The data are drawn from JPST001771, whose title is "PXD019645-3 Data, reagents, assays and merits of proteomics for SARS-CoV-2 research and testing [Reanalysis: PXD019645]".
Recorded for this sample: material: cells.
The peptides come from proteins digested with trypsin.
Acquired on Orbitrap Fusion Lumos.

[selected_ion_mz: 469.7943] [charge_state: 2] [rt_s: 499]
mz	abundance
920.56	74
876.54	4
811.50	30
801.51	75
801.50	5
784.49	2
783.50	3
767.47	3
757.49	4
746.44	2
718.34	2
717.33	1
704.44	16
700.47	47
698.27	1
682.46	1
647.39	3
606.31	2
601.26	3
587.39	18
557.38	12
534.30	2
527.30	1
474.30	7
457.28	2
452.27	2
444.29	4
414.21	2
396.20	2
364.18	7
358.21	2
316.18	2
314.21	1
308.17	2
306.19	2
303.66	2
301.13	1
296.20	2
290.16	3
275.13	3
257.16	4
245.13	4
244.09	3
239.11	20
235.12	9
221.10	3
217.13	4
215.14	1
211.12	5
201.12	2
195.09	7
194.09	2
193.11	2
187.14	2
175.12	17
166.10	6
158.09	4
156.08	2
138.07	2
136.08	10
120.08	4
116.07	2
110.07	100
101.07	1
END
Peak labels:
110.07 → imm. H
801.51 → y(7)+
700.47 → y(6)+
239.11 → b(2)+
587.39 → y(5)+
175.12 → y(1)+
474.30 → y(4)+
211.12 → a(2)+
257.16 → y(2)-NH3+
158.09 → y(1)-NH3+
221.10 → b(2)-H2O+
647.39 → b(6)-H2O+
783.50 → y(7)-H2O+
457.28 → y(4)-NH3+
784.49 → y(7)-NH3+
201.12 → int. LS
534.30 → b(5)-H2O+
187.14 → int. TL-CO
296.20 → int. LLS-H2O
314.21 → int. LLS
215.14 → int. TL
682.46 → y(6)-H2O+
Peptide matches:
  HTLLSLVR - near certain, 99%
PTMs: none | Formula: C42H75N13O11 | Calculated mass: 937.5709 Da | Intensity explained: 56% | Cleavages seen: 5 of 7 | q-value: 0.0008 | Precursor neutral mass: 937.574 Da | Stretches of unproven order: S5-V7